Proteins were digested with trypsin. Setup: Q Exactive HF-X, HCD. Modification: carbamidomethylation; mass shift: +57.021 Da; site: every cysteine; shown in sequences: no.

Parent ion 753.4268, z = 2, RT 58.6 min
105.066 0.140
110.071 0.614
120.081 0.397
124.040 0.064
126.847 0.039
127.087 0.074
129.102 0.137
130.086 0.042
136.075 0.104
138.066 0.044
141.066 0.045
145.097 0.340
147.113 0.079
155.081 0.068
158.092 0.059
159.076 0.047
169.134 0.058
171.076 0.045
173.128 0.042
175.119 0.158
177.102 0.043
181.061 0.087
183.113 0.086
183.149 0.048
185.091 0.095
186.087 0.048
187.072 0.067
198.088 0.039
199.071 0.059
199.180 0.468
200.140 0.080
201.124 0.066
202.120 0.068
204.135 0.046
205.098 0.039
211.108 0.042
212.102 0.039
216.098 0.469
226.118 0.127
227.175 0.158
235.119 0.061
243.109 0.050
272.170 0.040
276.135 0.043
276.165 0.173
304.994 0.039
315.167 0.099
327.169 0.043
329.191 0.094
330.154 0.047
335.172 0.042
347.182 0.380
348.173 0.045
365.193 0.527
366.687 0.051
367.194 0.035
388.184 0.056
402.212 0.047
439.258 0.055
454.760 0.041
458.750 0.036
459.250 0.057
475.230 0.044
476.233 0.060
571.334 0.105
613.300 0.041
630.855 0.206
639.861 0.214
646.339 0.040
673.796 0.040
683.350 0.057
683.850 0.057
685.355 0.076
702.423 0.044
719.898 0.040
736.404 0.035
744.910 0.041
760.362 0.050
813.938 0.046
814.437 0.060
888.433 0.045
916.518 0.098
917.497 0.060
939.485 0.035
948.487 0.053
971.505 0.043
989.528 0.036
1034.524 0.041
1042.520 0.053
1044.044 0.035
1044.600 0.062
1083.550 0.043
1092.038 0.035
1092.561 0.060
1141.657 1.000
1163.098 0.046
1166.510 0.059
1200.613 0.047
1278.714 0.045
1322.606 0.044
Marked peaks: 110.071 = imm. H, 158.092 = y1-NH3+, 175.119 = y1+, 200.140 = a2+, 211.108 = b2-NH3+, 276.165 = y2+, 327.169 = internal-PQT, 347.182 = b3-H2O+, 365.193 = b3+, 388.184 = y3-NH3+, 571.334 = y10++, 630.855 = y11-H2O++, 639.861 = y11++, 744.910 = parent-NH3++, 1044.600 = y9+, 1141.657 = y10+, 1278.714 = y11+
Call: NLHPQTIALIETR
Conf.: 0.99
Modified residues: none
Elemental formula: C66H112N20O20
Calculated mass: 1504.8362 Da
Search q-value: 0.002
Precursor neutral mass: 1504.839 Da
Order taken from the database: N1-L2, Q5-E11